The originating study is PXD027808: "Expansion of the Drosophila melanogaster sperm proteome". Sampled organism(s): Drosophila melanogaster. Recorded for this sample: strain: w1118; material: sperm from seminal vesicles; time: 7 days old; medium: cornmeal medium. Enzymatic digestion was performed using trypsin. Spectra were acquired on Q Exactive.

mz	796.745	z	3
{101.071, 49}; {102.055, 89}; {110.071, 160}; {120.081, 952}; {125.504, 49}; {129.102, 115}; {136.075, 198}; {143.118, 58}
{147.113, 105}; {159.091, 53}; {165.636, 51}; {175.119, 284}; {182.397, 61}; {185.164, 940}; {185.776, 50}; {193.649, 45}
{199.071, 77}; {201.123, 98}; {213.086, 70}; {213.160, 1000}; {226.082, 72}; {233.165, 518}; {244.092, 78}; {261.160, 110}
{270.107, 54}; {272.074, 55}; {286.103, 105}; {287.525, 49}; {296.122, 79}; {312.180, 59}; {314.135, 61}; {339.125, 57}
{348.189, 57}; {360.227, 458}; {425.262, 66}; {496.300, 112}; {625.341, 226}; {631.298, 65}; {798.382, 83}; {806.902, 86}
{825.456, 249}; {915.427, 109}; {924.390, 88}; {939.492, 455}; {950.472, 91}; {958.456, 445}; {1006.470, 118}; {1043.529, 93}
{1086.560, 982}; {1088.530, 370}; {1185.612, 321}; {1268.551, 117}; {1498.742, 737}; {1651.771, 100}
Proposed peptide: LVFISSENPDTVFNSIEALHR [near certain, 99%]
Mods: none
Formula: C107H166N28O34
Intensity explained: 80%
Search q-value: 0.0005
Species: Drosophila melanogaster
Observed mass: 2387.213 Da
Residues whose order the peaks leave open: L1-V2, S5-E7, P9-V12, S15-I16
Interpreted peaks:
| m/z | ion |
|---|---|
| 102.055 | imm(E) |
| 110.071 | imm(H) |
| 120.081 | imm(F) |
| 175.119 | y1 |
| 185.164 | a2 |
| 201.123 | int. IS |
| 213.086 | int. PD |
| 213.160 | b2 |
| 226.082 | int. EN-18 |
| 233.165 | int. FI-28 |
| 244.092 | int. EN |
| 261.160 | int. FI |
| 296.122 | int. PDT-18 |
| 312.180 | y2 |
| 314.135 | int. PDT |
| 348.189 | int. FIS |
| 360.227 | b3 |
| 425.262 | y3 |
| 496.300 | y4 |
| 625.341 | y5 |
| 798.382 | y14-17(2+) |
| 806.902 | y14(2+) |
| 825.456 | y7 |
| 939.492 | y8 |
| 958.456 | y17(2+) |
| 1006.470 | y18-17(2+) |
| 1086.560 | y9 |
| 1088.530 | y19(2+) |
| 1498.742 | y13 |